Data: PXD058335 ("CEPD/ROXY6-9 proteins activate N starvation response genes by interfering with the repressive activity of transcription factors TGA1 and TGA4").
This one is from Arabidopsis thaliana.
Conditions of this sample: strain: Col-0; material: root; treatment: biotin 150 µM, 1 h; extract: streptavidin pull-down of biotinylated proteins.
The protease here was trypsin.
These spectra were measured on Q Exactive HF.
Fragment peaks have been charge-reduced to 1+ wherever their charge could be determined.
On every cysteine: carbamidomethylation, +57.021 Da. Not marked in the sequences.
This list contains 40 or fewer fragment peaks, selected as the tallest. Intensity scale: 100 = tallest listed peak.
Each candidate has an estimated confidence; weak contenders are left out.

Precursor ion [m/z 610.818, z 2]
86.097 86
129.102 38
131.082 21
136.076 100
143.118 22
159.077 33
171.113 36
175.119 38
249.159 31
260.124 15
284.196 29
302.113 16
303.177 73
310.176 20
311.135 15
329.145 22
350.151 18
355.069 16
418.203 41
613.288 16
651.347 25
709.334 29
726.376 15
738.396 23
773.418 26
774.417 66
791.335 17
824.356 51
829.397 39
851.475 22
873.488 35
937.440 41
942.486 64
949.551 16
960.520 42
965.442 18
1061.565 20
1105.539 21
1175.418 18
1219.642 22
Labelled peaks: 175.119 y(1) +R, 709.334 y(6), 824.356 y(7) +D, 937.440 y(8) +L, 171.113 b(2) +AV, 284.196 b(3) +I, 143.118 a(2), 86.097 imm(L/I)
Top hit: AVILDTSVSCR [99%]
Calculated monoisotopic mass: 1219.6231 Da
Share of listed intensity explained: 26%
Backbone bonds with an ion: 5 of 10
Protein: BTB/POZ domain-containing protein At5g48800 (At5g48800, Q9FKB6)
Position in protein: 299-309
Organism: Arabidopsis thaliana
Measured neutral mass: 1219.621 Da